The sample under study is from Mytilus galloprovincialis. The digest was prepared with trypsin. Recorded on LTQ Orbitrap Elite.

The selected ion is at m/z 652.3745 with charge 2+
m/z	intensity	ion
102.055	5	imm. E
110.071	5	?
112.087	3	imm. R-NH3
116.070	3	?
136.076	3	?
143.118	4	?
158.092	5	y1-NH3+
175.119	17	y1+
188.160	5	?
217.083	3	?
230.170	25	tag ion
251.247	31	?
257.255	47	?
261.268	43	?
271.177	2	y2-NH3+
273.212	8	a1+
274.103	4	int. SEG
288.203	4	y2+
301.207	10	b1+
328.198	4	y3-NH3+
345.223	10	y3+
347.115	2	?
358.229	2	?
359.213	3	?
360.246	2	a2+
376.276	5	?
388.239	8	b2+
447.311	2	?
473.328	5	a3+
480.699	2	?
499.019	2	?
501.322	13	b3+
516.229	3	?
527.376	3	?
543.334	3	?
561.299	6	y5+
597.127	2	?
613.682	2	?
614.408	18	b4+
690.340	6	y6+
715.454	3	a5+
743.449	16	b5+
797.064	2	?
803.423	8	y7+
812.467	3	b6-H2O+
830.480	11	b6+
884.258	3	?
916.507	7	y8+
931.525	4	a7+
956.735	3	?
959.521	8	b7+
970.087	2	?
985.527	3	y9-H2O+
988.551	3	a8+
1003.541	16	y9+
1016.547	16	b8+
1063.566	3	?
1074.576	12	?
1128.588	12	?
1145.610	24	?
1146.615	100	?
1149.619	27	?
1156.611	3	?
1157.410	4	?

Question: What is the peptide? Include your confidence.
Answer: [TMT6plex]-ASILESEGIR
Estimated confidence: 0.99

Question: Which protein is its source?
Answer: Band 7 domain-containing protein (MGAL_10B036319, A0A8B6CE87), residues 137 to 146 (shared; other genes: 1).

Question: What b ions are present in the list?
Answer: b1, b2, b3, b4, b5, b6, b7 and b8.